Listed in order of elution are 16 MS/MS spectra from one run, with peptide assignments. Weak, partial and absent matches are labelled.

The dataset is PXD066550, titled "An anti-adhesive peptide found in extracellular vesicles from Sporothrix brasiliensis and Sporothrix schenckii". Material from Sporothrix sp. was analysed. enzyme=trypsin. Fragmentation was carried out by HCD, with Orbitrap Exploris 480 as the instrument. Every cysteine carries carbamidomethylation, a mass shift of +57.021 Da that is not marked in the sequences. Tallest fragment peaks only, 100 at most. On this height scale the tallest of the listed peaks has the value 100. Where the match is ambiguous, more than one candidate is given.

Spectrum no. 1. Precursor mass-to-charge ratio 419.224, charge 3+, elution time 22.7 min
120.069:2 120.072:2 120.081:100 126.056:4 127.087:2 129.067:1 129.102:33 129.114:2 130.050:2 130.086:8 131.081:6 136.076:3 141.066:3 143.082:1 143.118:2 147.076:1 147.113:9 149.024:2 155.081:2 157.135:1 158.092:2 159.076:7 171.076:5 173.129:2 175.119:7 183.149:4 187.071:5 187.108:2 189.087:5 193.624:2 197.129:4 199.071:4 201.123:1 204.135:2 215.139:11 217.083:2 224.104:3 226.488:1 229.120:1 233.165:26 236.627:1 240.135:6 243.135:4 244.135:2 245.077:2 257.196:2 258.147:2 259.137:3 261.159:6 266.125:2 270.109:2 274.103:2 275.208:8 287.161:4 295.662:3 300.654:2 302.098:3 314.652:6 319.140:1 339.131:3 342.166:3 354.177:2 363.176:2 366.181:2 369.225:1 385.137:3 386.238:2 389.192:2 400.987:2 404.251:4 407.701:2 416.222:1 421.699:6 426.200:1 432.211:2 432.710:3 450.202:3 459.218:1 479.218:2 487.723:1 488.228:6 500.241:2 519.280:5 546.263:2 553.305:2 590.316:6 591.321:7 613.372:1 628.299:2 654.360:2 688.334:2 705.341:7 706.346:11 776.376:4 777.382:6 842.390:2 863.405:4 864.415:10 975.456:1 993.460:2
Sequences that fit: unidentified

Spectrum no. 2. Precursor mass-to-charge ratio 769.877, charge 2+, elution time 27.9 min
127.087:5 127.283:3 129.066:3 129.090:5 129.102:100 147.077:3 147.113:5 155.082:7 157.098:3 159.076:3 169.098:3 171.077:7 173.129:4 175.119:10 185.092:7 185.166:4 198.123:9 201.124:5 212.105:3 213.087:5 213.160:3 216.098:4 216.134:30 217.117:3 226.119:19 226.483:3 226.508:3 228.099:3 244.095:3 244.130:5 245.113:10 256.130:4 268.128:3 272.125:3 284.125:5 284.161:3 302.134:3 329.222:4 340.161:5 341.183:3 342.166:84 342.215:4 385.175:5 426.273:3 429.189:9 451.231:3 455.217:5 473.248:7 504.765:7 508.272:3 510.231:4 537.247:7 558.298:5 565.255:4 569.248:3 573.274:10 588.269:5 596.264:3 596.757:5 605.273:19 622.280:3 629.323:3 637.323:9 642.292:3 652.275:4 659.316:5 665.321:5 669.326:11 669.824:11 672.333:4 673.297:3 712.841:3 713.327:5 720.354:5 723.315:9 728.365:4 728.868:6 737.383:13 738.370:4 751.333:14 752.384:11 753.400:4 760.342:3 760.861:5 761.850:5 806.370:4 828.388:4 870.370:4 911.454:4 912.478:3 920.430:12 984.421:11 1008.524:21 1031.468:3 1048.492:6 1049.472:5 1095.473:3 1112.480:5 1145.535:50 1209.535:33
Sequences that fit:
#1 LSKPQNFADM(+15.99)QSR picked at isotope +1	0.99
Chemical formula: C64H104N20O22S
Peak assignments: a2 = 173.129, y1 = 175.119, b2 = 201.124, b3 = 329.222, b4 = 426.273, y4-CH4SO = 473.248, y4 = 537.247, y10-CH4SO(2+) = 573.274, y10-H2O(2+) = 596.264, y10-NH3(2+) = 596.757, y10(2+) = 605.273, y11-CH4SO(2+) = 637.323, y5 = 652.275, y6-CH4SO = 659.316, y11(2+) = 669.326, y11(2+)+i = 669.824, y12(2+) = 712.841, y6 = 723.315, prec-CH4SO(2+) = 737.383, prec-NH3(2+) = 760.861, y7 = 870.370, y8-CH4SO = 920.430, y8 = 984.421, y9-CH4SO = 1048.492, y9-NH3 = 1095.473, y9 = 1112.480, y10-CH4SO = 1145.535, y10 = 1209.535

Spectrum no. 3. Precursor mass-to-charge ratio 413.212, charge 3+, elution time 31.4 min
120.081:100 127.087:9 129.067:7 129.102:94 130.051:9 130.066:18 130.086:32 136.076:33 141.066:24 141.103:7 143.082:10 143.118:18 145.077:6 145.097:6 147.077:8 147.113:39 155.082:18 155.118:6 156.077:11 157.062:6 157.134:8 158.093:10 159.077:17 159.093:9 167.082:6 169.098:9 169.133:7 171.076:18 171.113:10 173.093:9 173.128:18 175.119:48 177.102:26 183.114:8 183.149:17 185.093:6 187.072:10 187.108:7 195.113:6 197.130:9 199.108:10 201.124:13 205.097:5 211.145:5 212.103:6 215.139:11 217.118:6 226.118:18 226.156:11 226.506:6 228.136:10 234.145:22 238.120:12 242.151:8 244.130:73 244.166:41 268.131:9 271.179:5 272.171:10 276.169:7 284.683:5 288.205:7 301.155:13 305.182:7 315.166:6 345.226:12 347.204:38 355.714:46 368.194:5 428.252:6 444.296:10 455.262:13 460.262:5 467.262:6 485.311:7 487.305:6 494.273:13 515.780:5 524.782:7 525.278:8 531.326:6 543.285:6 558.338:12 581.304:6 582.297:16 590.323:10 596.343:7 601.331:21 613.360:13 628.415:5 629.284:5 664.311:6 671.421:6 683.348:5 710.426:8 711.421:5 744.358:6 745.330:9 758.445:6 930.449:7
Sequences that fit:
#1 KDAIDNSFATR	0.99
Chemical formula: C52H84N16O19
Peak assignments: immonium F = 120.081, y1-NH3 = 158.093, y1 = 175.119, b2-H2O = 226.118, b2 = 244.130, y2 = 276.169, b3 = 315.166, y3 = 347.204, b4 = 428.252, y4 = 494.273, b5 = 543.285, y5 = 581.304, b7 = 744.358

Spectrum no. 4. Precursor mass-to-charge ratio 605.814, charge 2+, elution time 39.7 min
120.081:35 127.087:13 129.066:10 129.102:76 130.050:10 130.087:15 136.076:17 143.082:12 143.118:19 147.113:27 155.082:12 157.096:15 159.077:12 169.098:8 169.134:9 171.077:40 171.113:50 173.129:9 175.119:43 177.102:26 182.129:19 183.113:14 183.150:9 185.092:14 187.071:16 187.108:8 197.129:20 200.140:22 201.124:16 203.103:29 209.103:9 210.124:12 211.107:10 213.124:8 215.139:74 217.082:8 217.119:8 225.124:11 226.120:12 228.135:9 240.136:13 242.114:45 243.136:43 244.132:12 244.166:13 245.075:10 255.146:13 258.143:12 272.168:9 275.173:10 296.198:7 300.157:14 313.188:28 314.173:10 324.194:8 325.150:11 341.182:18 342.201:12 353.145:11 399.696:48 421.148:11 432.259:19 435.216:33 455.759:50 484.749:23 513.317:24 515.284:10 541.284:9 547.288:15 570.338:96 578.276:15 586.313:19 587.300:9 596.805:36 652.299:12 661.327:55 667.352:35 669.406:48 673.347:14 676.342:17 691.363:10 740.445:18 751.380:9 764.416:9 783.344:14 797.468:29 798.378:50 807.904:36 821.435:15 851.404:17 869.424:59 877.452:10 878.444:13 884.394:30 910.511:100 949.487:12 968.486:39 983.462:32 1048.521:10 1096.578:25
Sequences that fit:
#1 EIVAHNDLSGR	0.99
Chemical formula: C50H83N17O18
Peak assignments: y1 = 175.119, a2 = 215.139, b2-H2O = 225.124, internal-LSG-H2O = 240.136, b2 = 243.136, internal-LSG = 258.143, b3-H2O = 324.194, b3 = 342.201, y7(2+) = 399.696, y4 = 432.259, y8(2+) = 435.216, y9(2+) = 484.749, y10(2+) = 541.284, y5 = 547.288, prec-H2O(2+) = 596.805, y6 = 661.327, y7 = 798.378, y8-H2O = 851.404, y8 = 869.424, y9 = 968.486

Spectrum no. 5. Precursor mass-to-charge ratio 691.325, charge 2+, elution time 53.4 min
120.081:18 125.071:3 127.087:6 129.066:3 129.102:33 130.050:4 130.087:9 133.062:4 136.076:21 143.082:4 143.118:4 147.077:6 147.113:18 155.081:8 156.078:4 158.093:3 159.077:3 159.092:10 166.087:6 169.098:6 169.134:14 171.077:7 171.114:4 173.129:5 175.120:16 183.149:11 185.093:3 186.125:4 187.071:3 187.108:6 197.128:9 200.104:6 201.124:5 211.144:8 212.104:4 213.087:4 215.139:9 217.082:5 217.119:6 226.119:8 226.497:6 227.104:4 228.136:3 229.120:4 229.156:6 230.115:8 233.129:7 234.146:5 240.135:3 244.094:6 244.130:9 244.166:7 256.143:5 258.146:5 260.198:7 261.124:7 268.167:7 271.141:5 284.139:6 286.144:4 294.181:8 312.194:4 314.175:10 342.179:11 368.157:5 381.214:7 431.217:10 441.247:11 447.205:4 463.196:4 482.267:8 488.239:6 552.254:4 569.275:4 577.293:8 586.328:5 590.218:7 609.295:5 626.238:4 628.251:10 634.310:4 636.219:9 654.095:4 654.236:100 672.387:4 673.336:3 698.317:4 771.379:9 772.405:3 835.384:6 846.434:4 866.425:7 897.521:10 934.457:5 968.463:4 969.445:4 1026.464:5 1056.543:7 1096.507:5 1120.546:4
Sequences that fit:
#1 YPWVHEQM(+15.99)FK picked at isotope +1	0.95
Chemical formula: C66H89N15O16S
Peak assignments: immonium F = 120.081, y1-H2O = 129.102, y1-NH3 = 130.087, immonium Y = 136.076, y1 = 147.113, immonium W = 159.092, a2 = 233.129, b2 = 261.124, y2 = 294.181, b3 = 447.205, y4-NH3 = 552.254, y4 = 569.275, y9-CH4SO(2+) = 577.293, y9(2+) = 609.295, y5 = 698.317, y6-CH4SO = 771.379, y6 = 835.384, y7 = 934.457, y8 = 1120.546

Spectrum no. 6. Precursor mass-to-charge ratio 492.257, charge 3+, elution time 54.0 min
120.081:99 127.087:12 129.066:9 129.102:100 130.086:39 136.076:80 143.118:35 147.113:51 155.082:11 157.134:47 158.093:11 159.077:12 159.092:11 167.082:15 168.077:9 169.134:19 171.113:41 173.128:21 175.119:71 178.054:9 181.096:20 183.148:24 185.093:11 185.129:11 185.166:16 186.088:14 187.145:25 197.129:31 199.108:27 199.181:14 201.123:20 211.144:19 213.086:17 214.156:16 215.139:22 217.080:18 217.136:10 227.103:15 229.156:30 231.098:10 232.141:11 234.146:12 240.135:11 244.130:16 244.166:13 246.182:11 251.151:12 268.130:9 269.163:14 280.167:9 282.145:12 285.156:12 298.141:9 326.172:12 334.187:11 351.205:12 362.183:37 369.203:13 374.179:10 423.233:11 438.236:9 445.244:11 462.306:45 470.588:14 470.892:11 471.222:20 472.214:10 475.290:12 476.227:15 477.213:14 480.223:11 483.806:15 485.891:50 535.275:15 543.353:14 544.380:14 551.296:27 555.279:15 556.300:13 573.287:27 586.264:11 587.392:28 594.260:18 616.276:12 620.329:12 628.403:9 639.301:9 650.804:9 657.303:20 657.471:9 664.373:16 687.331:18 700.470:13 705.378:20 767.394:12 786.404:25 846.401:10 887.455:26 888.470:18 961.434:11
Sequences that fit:
#1 M(+15.99)PEVISHIQTFR picked at isotope +1	0.50
#2 something unlisted	0.50
Peak assignments: immonium F = 120.081, y1-NH3 = 158.093, y1 = 175.119, b2-CH4SO = 181.096, y3 = 423.233, prec-CH4SO(3+) = 470.588, y4 = 551.296, y5 = 664.373, y7 = 888.470

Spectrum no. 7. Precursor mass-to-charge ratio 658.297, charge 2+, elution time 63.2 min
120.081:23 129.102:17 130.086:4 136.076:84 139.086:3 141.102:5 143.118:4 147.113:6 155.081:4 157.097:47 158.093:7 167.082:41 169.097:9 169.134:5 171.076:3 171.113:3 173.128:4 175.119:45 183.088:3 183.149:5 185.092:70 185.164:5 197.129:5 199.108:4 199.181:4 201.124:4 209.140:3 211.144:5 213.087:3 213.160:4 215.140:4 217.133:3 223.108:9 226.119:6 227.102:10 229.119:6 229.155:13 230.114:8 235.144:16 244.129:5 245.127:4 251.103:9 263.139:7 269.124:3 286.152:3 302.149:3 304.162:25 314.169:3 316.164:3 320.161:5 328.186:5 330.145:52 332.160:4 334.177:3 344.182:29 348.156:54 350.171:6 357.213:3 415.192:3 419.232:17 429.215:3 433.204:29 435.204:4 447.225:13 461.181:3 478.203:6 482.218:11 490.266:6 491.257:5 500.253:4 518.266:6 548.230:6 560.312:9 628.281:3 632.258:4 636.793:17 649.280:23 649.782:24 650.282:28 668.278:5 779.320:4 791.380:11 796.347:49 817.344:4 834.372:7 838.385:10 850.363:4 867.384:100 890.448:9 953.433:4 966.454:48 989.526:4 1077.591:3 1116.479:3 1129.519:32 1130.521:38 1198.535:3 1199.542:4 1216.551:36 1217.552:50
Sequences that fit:
#1 (+43.01)-RYDGIADCFR	0.45
#2 something unlisted	0.55
Peak assignments: immonium F = 120.081, immonium Y = 136.076, y1-NH3 = 158.093, y1 = 175.119, b3-NH3 = 461.181, b3 = 478.203, y3 = 482.218, prec-NH3(2+) = 649.782, prec-NH3(2+)+i = 650.282, y5 = 668.278, b7-NH3 = 817.344, b7 = 834.372, y7 = 838.385, y9 = 1116.479

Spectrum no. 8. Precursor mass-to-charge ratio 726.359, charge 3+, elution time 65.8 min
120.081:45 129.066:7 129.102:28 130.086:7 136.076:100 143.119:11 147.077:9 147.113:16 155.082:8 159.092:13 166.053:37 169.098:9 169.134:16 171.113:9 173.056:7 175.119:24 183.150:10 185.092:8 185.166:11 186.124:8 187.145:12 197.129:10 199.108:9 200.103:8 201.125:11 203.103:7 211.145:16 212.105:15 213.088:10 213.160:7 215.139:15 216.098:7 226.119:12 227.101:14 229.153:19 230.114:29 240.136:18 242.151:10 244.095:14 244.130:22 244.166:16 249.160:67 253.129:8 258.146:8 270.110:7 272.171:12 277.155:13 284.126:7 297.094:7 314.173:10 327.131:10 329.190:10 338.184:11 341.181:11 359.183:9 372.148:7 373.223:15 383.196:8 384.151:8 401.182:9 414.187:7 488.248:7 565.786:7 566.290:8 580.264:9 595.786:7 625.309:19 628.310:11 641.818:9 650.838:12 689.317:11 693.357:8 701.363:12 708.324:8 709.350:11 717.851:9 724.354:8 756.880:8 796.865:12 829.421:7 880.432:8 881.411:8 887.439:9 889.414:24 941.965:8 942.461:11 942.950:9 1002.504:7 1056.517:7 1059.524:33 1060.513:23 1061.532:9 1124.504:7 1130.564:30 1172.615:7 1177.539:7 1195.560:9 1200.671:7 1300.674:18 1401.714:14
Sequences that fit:
#1 YLQN(+0.98)GAQTGLAGLYTHDTPR	0.95
Chemical formula: C95H145N27O32
Peak assignments: immonium Y = 136.076, y1 = 175.119, internal-GLA = 242.151, internal-N(+0.98)GA = 244.095, a2 = 249.160, y2 = 272.171, b2 = 277.155, y3 = 373.223, y4 = 488.248, y10(2+) = 565.786, y10(2+)+i = 566.290, y5 = 625.309, y12(2+) = 650.838, y13(2+) = 701.363, y14-NH3(2+) = 756.880, y16(2+) = 829.421, y7 = 889.414, y18-H2O(2+) = 941.965, y18-NH3(2+) = 942.461, y8 = 1002.504, y9 = 1059.524, y10 = 1130.564, y12 = 1300.674, y13 = 1401.714

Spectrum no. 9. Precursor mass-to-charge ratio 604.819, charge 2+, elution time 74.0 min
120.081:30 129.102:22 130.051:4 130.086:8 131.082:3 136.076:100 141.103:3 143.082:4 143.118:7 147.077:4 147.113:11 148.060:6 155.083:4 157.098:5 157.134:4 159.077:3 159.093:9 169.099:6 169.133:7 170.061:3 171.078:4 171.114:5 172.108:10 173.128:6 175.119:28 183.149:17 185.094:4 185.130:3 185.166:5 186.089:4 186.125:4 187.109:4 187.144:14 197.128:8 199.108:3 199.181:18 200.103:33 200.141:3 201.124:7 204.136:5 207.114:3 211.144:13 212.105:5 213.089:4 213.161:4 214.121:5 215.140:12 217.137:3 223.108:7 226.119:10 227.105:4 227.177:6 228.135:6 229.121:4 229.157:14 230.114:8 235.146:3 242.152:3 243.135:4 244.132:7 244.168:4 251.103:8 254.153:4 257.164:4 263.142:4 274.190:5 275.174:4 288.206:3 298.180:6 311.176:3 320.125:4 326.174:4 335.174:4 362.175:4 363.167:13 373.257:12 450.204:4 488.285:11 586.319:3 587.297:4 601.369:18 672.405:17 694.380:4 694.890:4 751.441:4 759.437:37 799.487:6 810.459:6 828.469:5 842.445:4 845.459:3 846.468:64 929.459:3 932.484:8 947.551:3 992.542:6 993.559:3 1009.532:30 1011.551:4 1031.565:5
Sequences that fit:
#1 (+43.01)-GVYSSAIDVVR	0.45
#2 (+43.01)-GVYSSALDVVR	0.45
The I/L forms fit the peaks equally well.
Peak assignments under the best match: internal-SA-CO = 131.082, immonium Y = 136.076, internal-AI-CO = 157.134, internal-SA = 159.077, a2 = 172.108, y1 = 175.119, internal-AI = 185.130, b2 = 200.103, internal-YS-CO = 223.108, internal-VY-CO = 235.146, internal-YS = 251.103, y2-NH3 = 257.164, internal-VY = 263.142, y2 = 274.190, a3 = 335.174, b3 = 363.167, y3 = 373.257, b4 = 450.204, y4 = 488.285, y5 = 601.369, y6 = 672.405, y7 = 759.437, y8 = 846.468, y9 = 1009.532

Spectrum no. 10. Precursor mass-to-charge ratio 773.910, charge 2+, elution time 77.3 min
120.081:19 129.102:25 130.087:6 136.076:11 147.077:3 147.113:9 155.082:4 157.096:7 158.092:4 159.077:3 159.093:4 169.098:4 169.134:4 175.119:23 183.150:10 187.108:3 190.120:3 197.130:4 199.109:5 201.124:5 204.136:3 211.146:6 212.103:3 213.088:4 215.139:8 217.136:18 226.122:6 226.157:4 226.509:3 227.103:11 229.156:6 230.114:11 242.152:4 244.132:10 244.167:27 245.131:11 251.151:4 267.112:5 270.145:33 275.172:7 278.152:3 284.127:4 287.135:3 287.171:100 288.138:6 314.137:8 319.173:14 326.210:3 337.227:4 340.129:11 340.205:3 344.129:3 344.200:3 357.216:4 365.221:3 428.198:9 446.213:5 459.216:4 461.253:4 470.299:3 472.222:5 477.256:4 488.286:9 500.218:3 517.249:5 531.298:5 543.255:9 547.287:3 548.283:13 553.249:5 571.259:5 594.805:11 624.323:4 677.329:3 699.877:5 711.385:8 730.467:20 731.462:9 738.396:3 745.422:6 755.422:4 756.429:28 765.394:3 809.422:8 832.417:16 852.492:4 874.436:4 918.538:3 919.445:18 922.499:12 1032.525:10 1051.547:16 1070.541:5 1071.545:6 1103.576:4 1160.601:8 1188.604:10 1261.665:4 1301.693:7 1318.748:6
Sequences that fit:
#1 FPLHELYVIDGSR picked at isotope +1	0.99
Chemical formula: C72H108N18O20
Peak assignments: immonium F = 120.081, immonium Y = 136.076, y1-NH3 = 158.092, y1 = 175.119, a2 = 217.136, b2 = 245.131, y3 = 319.173, b3-H2O = 340.205, b4-H2O = 477.256, y5 = 547.287, y10(2+) = 594.805, b5 = 624.323, y12(2+) = 699.877, y7 = 809.422, y8 = 922.499, y9 = 1051.547, y10 = 1188.604, y11 = 1301.693

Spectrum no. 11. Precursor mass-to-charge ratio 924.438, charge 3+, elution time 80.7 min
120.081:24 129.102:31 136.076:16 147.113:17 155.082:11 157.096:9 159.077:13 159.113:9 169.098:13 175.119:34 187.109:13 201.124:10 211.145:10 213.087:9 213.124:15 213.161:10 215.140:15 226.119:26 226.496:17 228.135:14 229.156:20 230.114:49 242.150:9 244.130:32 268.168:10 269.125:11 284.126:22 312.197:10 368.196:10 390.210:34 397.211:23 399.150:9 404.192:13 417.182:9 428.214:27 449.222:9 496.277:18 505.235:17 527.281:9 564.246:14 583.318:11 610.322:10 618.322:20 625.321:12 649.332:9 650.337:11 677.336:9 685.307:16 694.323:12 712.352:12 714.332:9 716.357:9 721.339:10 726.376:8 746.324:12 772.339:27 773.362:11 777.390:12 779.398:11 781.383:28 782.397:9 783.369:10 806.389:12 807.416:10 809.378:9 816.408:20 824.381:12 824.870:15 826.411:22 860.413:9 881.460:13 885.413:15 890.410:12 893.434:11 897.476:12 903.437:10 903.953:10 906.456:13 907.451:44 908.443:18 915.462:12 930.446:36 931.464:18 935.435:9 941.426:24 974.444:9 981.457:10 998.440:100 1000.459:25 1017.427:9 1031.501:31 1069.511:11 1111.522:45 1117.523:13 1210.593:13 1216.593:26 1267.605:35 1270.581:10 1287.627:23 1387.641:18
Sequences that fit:
#1 TGVSVTPHDSYSSSVGVLGCYIDTNR	0.98
Chemical formula: C117H183N33O43S
Peak assignments: immonium Y = 136.076, b2 = 159.077, y1 = 175.119, internal-GVS-H2O = 226.119, internal-GVS = 244.130, y3 = 390.210, y4 = 505.235, b6-H2O = 527.281, y5 = 618.322, b14-H2O(2+) = 694.323, b8 = 779.398, y6 = 781.383, y17-H2O(2+) = 930.446, y7 = 941.426, b10 = 981.457, y8 = 998.440, y9 = 1111.522, y10 = 1210.593, y11 = 1267.605

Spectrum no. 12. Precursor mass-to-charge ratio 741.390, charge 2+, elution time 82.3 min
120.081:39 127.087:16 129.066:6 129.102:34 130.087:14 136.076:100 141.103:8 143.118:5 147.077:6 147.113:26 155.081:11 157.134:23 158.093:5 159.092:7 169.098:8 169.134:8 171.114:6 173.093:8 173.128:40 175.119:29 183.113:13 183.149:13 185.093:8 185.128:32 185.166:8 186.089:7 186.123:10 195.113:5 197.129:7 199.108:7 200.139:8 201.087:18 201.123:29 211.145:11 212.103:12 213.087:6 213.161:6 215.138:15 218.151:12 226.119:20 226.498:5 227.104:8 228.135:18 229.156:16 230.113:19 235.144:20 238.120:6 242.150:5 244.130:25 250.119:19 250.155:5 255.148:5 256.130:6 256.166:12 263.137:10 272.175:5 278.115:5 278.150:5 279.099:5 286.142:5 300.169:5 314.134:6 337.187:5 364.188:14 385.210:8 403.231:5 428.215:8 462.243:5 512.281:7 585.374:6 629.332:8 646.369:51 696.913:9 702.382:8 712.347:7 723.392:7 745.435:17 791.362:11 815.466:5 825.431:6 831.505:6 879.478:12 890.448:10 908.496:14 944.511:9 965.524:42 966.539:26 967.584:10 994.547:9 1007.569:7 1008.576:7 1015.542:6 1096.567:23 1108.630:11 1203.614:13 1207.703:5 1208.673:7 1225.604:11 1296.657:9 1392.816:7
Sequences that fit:
#1 ALAEMGYVPVFQR picked at isotope +1	0.99
Chemical formula: C68H105N17O18S
Peak assignments: immonium F = 120.081, immonium Y = 136.076, a2 = 157.134, y1-NH3 = 158.093, y1 = 175.119, b2 = 185.128, b3 = 256.166, b4 = 385.210, y5-NH3 = 629.332, y5 = 646.369, y6 = 745.435, y7 = 908.496, y8 = 965.524, y9 = 1096.567, y10 = 1225.604, y11 = 1296.657

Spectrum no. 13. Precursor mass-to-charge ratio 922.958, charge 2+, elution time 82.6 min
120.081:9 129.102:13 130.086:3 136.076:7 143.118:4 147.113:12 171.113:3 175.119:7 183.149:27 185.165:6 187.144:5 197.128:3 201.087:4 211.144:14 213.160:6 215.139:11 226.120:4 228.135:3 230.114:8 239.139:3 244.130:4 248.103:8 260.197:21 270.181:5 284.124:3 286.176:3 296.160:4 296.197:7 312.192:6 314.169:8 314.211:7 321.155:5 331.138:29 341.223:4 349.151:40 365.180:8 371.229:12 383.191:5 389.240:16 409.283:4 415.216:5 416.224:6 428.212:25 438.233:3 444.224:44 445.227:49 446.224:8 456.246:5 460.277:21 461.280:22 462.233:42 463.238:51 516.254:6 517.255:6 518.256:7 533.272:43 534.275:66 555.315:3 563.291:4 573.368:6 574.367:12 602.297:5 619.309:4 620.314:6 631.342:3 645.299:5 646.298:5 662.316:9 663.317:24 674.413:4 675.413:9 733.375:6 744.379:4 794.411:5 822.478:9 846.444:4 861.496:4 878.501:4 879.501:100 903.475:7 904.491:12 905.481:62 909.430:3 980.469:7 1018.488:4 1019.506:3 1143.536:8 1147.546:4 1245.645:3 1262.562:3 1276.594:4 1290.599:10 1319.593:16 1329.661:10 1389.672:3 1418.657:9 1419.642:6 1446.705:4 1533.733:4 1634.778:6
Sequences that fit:
#1 PITSGVFYADYLNQEK	0.90
Chemical formula: C85H125N19O27
Peak assignments: immonium F = 120.081, y1-H2O = 129.102, y1-NH3 = 130.086, immonium Y = 136.076, y1 = 147.113, a2 = 183.149, b2 = 211.144, b3 = 312.192, b5-H2O = 438.233, b5 = 456.246, y4 = 518.256, b6 = 555.315, y5 = 631.342, y6 = 794.411, y7 = 909.430, y8 = 980.469, y9 = 1143.536, y10 = 1290.599, y11 = 1389.672, y12 = 1446.705, y13 = 1533.733, y14 = 1634.778

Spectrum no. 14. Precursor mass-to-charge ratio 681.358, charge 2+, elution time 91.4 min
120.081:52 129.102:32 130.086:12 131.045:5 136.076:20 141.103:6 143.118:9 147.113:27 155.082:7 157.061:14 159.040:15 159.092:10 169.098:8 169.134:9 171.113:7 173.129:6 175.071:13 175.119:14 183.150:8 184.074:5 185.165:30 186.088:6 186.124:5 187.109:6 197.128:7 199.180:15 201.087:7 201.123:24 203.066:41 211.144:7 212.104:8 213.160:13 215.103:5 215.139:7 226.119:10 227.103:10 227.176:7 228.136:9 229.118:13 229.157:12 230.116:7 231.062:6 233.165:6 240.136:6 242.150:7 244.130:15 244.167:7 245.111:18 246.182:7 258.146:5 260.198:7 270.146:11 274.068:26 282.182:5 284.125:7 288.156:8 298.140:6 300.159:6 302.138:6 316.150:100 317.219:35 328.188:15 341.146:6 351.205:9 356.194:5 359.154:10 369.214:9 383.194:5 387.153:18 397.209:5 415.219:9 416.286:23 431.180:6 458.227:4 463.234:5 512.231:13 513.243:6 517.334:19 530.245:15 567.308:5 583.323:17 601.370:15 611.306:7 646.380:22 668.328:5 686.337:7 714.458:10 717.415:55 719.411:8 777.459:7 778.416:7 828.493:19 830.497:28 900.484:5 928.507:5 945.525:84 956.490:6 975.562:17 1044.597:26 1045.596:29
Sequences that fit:
#1 (+43.01)-DDLFNINAGIVK	0.85
#2 something unlisted	0.15
Chemical formula: C60H96N16O20
Peak assignments: immonium F = 120.081, y1-H2O = 129.102, y1-NH3 = 130.086, a1 = 131.045, y1 = 147.113, b1 = 159.040, y2-NH3 = 229.157, y2 = 246.182, b2 = 274.068, a3 = 359.154, b3 = 387.153, y4 = 416.286, y6 = 601.370, y7 = 714.458, y8 = 828.493, y9 = 975.562

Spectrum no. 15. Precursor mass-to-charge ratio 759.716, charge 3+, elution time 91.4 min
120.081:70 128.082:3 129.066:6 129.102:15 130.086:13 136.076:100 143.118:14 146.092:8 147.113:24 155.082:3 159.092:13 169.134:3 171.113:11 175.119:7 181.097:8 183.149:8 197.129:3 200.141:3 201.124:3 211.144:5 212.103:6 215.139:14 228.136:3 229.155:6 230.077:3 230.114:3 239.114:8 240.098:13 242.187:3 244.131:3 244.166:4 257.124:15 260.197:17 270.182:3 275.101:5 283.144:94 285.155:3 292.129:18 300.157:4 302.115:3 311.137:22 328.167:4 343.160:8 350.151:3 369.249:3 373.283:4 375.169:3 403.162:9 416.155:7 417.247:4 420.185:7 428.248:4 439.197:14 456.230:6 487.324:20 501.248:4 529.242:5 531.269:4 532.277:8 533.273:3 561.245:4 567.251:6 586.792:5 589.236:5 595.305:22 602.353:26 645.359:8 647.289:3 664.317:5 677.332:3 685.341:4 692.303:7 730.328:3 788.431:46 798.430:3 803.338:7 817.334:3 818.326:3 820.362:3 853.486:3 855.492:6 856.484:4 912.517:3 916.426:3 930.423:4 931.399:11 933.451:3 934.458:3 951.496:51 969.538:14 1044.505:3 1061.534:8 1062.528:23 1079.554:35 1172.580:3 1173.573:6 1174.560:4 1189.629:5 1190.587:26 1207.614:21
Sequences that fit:
#1 AVEFATM(+15.99)LANNEGGPLIDLER picked at isotope +1	0.70
#2 something unlisted	0.30
Peak assignments: immonium F = 120.081, a2 = 143.118, b2 = 171.113, y1 = 175.119, b3 = 300.157, y3 = 417.247, y7(2+) = 428.248, y4 = 532.277, y5 = 645.359, y7 = 855.492, y8 = 912.517, y9 = 969.538, y19-H2O(2+) = 1044.505

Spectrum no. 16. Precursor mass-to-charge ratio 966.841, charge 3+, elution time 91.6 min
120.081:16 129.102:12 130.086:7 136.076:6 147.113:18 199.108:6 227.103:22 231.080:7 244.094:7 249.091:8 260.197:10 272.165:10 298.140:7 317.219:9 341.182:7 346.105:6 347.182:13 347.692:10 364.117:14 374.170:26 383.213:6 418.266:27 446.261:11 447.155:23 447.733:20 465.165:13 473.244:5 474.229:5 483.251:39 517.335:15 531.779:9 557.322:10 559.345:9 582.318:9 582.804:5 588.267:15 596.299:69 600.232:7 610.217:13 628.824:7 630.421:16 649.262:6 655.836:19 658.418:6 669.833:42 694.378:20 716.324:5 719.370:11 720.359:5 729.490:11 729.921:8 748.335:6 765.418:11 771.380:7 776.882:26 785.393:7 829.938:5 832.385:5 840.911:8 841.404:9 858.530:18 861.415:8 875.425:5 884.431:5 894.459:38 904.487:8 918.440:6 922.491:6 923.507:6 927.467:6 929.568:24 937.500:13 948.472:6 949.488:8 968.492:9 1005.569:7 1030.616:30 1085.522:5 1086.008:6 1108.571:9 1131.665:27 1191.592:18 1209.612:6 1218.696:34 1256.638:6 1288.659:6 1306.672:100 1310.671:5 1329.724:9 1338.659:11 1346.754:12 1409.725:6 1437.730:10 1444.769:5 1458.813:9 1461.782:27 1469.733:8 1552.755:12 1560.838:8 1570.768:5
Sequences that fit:
#1 (+43.01)-FRPIHAEAPEFVDQSTTAEVLVTGIK	0.85
#2 something unlisted	0.15
Chemical formula: C130H204N34O41
Peak assignments: immonium F = 120.081, y1-H2O = 129.102, y1-NH3 = 130.086, y1 = 147.113, internal-PE-CO = 199.108, internal-PE = 227.103, internal-DQ = 244.094, y2 = 260.197, internal-EAP = 298.140, y3 = 317.219, b2 = 347.182, b5(2+) = 347.692, internal-PEF = 374.170, b6(2+) = 383.213, y4 = 418.266, b7(2+) = 447.733, internal-PEFV = 473.244, b8(2+) = 483.251, y5 = 517.335, b9(2+) = 531.779, b4 = 557.322, internal-PEFVD = 588.267, b10(2+) = 596.299, y6 = 630.421, b11(2+) = 669.833, b5 = 694.378, internal-PEFVDQ = 716.324, b12(2+) = 719.370, y7 = 729.490, b6 = 765.418, b13(2+) = 776.882, b14(2+) = 840.911, y8 = 858.530, b15-H2O(2+) = 875.425, b15(2+) = 884.431, b7 = 894.459, y9 = 929.568, b8-NH3 = 948.472, y10 = 1030.616, b19(2+) = 1085.522, y11 = 1131.665, b10 = 1191.592, y12 = 1218.696, a11 = 1310.671, y13-NH3 = 1329.724, b11 = 1338.659, y13 = 1346.754, a12 = 1409.725, b12 = 1437.730, y14 = 1461.782, b13 = 1552.755, y15 = 1560.838